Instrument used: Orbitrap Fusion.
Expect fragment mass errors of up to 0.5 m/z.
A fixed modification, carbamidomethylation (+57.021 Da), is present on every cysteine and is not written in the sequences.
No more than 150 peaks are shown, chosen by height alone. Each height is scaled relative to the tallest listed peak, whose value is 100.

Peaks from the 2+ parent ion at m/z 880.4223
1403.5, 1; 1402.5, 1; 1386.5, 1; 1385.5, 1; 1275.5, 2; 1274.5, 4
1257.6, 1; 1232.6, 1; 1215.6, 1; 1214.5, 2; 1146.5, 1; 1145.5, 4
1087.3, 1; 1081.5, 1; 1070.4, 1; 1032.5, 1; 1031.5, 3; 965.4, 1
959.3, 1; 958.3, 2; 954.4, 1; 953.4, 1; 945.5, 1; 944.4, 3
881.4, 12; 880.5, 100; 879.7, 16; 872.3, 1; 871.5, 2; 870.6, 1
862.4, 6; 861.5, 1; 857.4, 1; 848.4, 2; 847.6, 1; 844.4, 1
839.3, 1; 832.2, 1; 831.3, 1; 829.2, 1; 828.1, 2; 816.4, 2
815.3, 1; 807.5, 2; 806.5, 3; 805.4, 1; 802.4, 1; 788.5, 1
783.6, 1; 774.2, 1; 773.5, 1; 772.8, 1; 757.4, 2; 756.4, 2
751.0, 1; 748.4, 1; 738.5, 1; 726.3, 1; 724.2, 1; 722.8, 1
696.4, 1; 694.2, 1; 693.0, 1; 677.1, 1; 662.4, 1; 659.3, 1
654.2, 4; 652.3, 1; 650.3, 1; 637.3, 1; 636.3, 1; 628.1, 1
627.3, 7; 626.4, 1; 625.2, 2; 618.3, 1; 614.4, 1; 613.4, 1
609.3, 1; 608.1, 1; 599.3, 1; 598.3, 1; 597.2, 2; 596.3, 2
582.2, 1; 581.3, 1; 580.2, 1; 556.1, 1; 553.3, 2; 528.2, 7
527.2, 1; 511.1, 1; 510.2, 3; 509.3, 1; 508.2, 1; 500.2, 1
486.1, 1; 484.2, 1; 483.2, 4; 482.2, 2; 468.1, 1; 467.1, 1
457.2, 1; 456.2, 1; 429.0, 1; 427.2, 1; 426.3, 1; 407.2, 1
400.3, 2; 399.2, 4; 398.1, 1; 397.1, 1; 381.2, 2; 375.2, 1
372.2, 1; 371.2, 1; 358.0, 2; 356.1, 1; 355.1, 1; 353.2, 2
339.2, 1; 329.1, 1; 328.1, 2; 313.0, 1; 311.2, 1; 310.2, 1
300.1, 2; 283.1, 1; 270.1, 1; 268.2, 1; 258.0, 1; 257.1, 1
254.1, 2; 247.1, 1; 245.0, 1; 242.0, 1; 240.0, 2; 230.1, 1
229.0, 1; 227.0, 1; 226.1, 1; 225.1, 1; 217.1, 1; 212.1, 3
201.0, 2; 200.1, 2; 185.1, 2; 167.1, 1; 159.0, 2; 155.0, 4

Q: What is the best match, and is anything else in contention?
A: ASAQQENSSTCIGSAIK(+8) (prob. 99%)

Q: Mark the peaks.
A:
y11+	1145.5
y5+	483.2
y1+	155.0
y12+	1274.5
y10+	1031.5
y9+	944.4
y12+ isotope	1275.5
y7+	756.4
b2+	159.0
y6+	596.3
prec-H2O++	871.5
b4+	358.0
y5+ isotope	484.2
y8+	857.4
y13+	1402.5
y4+	426.3
y10+ isotope	1032.5
y3+	339.2
y11+ isotope	1146.5
y2+	268.2
y9+ isotope	945.5
b3+	230.1
b5+	486.1